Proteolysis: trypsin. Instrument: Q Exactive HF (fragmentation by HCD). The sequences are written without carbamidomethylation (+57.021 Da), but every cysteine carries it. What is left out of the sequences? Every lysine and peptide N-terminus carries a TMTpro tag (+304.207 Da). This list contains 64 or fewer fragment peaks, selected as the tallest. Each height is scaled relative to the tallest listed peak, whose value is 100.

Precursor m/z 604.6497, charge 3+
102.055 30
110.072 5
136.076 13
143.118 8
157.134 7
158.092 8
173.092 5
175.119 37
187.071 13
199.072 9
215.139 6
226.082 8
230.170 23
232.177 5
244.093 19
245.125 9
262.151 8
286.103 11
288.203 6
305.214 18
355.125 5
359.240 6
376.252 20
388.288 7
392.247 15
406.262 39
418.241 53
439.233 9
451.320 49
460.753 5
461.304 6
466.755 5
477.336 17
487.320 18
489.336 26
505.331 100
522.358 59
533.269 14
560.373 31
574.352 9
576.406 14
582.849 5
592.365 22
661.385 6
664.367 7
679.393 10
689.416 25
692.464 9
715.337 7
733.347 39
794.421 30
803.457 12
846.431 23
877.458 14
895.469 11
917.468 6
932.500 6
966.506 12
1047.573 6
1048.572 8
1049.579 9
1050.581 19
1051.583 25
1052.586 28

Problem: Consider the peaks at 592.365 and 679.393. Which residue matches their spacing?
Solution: A residue mass of 87.032, that of serine (S), matches the observed gap of 87.028.

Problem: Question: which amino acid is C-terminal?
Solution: R (arginine).

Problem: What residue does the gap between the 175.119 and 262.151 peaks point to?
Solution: The residue matching the gap of 87.032 is serine (S), residue mass 87.032.

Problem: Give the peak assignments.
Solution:
y1	175.119
y2	262.151
y4	418.241
y5	533.269
y7	733.347
y8	846.431
y9	917.468
b1	392.247
b2	505.331
b3	592.365
b4	679.393
b5	794.421
b6	895.469
b7	966.506
y1-17	158.092
y2-17	245.125
y7-18	715.337
b2-18	487.320
b3-18	574.352
b4-18	661.385
b6-18	877.458
a2	477.336
int. TA	173.092
int. AD	187.071
int. ADG	244.093
imm. E	102.055
cleaved tag	305.214

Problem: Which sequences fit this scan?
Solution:
1. SLSSDTALEADGVSR | near certain
Likely interfering peptide: ALAENEGEGIAK (3+, m/z 604.01): y1 451.320, b2 489.336, y2 522.358, b3 560.373, b4 689.416, y4 692.464, b5 803.457, b6 932.500